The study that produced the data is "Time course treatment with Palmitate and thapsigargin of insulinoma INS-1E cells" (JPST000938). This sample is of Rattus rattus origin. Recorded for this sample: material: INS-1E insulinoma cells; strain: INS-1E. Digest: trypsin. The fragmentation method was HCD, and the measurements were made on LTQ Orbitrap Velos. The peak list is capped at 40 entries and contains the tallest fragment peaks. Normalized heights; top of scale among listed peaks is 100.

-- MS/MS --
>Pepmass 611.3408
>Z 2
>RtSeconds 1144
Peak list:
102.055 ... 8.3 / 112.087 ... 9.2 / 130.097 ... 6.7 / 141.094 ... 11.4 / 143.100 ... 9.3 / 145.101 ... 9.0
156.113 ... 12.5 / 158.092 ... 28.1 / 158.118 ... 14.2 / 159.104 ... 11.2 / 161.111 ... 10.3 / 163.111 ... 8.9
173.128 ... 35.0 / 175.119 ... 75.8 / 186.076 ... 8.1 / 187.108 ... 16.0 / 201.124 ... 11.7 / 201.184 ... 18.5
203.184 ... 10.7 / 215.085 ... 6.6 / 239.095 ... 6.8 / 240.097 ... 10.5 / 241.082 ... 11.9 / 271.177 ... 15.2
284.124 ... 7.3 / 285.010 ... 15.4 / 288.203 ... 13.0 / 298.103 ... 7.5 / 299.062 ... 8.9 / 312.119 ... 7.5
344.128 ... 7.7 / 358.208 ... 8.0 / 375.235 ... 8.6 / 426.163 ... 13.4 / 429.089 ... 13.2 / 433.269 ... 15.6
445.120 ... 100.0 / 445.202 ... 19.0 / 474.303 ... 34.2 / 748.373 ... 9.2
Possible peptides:
1) (itraq8)-QEADVSIR (prob. 99%)
Mods: an iTRAQ 8-plex tag on the N-terminus; Monoisotopic mass: 1220.6668 Da; Mass error: +0.2 ppm; Share of listed intensity explained: 34%; Cleavages seen: 5 of 7; Protein match: Nibrin (Nbn, Q9JIL9); Position in protein: 581-588
Peak assignments:
m/z 175.119: y1+
m/z 288.203: y2+
m/z 375.235: y3+
m/z 474.303: y4+
m/z 433.269: b1+
m/z 748.373: b4+
m/z 158.092: y1-NH3+
m/z 271.177: y2-NH3+
m/z 358.208: y3-NH3+
m/z 102.055: Imm-E
m/z 112.087: Imm-R-NH3